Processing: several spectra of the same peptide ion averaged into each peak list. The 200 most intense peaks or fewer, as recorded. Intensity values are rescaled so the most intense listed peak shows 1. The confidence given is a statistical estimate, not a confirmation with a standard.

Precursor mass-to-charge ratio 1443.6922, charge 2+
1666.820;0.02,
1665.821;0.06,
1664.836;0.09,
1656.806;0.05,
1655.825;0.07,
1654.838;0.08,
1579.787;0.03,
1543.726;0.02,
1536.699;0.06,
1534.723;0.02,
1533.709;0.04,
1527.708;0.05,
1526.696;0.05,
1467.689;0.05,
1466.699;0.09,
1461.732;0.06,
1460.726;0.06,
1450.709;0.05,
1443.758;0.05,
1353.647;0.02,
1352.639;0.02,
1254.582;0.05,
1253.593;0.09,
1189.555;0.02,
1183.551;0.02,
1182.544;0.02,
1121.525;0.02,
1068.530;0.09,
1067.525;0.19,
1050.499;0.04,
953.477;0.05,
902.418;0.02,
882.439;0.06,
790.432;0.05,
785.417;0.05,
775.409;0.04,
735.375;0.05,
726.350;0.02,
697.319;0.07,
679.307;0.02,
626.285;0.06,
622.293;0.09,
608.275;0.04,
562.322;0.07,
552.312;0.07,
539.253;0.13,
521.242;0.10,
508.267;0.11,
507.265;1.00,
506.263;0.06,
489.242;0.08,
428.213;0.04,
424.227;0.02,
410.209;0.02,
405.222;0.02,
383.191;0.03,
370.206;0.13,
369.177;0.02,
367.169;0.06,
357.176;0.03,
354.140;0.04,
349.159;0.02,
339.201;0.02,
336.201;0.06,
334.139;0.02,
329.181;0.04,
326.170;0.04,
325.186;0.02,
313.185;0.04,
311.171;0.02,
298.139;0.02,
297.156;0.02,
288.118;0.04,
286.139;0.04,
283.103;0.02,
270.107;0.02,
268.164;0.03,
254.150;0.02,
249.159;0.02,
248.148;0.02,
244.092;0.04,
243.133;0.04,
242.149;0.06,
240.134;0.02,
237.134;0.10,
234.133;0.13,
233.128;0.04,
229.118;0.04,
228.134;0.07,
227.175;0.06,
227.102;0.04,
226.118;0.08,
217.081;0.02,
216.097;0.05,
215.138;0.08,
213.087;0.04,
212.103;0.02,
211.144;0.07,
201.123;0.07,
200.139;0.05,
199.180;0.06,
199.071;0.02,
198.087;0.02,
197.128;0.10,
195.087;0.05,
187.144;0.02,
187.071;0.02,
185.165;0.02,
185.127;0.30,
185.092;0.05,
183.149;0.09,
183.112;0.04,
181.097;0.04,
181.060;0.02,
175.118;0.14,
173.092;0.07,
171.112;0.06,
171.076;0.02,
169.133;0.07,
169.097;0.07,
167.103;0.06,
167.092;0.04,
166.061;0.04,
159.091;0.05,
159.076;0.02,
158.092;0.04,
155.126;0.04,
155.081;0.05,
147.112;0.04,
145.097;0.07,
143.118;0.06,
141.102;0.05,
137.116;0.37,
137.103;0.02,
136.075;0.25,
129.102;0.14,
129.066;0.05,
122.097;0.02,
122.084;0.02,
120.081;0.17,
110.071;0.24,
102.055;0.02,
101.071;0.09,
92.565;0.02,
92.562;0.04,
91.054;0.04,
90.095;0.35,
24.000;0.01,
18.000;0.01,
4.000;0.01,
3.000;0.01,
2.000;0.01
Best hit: TADK[+8.0142]DSATSQFFINVADNAFLDHGQR[+10.0083] (very high, 99%)
Modifications: a heavy SILAC label on K4 and a heavy SILAC label on R26
Formula: C112[13C]12H186N30[15N]6O43
Matched intensity: 40%
Source protein: Peptidyl-prolyl cis-trans isomerase A (ppiA, P0AFL3)
Protein's organism: Escherichia coli
Order not shown by the fragments: T1-A2, T8-F12, N14-V15
Fragment matches:
101.071: imm(Q)
110.071: imm(H)
120.081: imm(F)
145.097: a2
155.081: b2-H2O
173.092: b2
185.127: y1
270.107: b3-H2O
286.139: int. VAD
288.118: b3
313.185: y2
367.169: int. DK[+8.0142]D
370.206: y3
410.209: int. K[+8.0142]DSA
424.227: b4
507.265: y4
508.267: y4 isotope
521.242: b5-H2O
539.253: b5
608.275: b6-H2O
622.293: y5
626.285: b6
679.307: b7-H2O
697.319: b7
735.375: y6
882.439: y7
953.477: y8
1050.499: y9-NH3
1067.525: y9
1068.530: y9 isotope
1182.544: y10
1183.551: y10 isotope
1253.593: y11
1254.582: y11 isotope
1466.699: y13
1467.689: y13 isotope
1579.787: y14

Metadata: The sample was taken from Escherichia coli. How were the ions fragmented? By HCD.